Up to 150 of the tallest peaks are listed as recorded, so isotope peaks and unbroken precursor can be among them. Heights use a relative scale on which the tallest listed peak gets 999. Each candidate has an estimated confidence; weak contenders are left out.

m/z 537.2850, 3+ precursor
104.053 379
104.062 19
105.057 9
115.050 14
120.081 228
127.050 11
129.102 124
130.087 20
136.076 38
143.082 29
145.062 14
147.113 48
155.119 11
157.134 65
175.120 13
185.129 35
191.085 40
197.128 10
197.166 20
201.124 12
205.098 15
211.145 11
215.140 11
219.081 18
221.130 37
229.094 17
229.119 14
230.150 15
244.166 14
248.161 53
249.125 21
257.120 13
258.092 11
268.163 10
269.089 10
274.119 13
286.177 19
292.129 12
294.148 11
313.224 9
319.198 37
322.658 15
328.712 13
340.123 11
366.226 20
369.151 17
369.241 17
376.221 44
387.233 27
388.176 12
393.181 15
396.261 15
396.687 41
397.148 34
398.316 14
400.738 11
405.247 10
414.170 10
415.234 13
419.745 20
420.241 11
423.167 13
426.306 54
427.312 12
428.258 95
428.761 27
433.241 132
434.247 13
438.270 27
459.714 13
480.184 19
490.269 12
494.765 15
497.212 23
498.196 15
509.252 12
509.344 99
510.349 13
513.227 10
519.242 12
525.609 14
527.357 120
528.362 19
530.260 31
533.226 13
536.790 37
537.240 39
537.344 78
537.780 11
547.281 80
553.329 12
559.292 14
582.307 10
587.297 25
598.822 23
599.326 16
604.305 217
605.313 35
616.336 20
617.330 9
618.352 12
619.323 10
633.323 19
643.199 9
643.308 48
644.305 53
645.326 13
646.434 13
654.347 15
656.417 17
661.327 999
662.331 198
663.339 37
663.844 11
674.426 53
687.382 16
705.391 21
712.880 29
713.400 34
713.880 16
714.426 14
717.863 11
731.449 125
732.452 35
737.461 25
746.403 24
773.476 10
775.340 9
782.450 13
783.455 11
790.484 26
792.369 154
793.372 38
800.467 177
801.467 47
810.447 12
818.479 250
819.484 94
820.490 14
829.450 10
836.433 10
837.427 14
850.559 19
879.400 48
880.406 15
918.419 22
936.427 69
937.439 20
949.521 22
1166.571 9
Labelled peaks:
104.053: Imm-M
105.057: Imm-M M+1
115.050: int GG
120.081: Imm-F
127.050: int GS-H2O
129.102: y1-H2O
130.087: y1-NH3
145.062: int GS
147.113: y1
157.134: int LA-CO
185.129: int LA
191.085: int SM-CO
197.128: int LT-H2O
205.098: int FG
215.140: int LT
219.081: int SM
221.130: int TF-CO
229.094: int GGN
230.150: y2-H2O
248.161: y2
249.125: int TF
274.119: int FGS-H2O
286.177: int ALT
292.129: int FGS
313.224: b3
319.198: y3
322.658: y8-NH3^2
328.712: b6-H2O^2
366.226: b7^2
376.221: y4
388.176: y9-NH3^2
393.181: int TFGS
396.687: y9^2
398.316: a4
400.738: b8-H2O^2
415.234: y5-H2O
426.306: b4
427.312: b4 M+1
433.241: y5
434.247: y5 M+1
459.714: y11-H2O^2
494.765: b10-H2O^2
509.344: b5-H2O
510.349: b5-H2O M+1
527.357: b5
528.362: b5 M+1
530.260: y6-NH3
547.281: y6
604.305: y7
605.313: y7 M+1
644.305: y8-NH3
646.434: a6
656.417: b6-H2O
661.327: y8
662.331: y8 M+1
663.339: y8 M+2
674.426: b6
714.426: b7-NH3
731.449: b7
732.452: b7 M+1
775.340: y9-NH3
790.484: a8
792.369: y9
793.372: y9 M+1
800.467: b8-H2O
801.467: b8-H2O M+1
818.479: b8
819.484: b8 M+1
820.490: b8 M+2
879.400: y10
880.406: y10 M+1
918.419: y11-H2O
936.427: y11
949.521: b9
Sequence: KLALTFGSMGGNGGATK (firm, 99%)
Molecular formula: C69H116N20O22S; Calculated monoisotopic mass: 1608.8294 Da; Precursor error: +2.4 ppm; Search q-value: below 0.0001

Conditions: Species in the dataset: Nitratidesulfovibrio vulgaris str. Hildenborough and Methanococcus maripaludis S2. The sample: treatment: monoculture; material: whole cells; medium: CCMA medium, anaerobic, 37 °C; time: stationary phase. The protease used was trypsin. Acquired on Orbitrap Exploris 480 with HCD.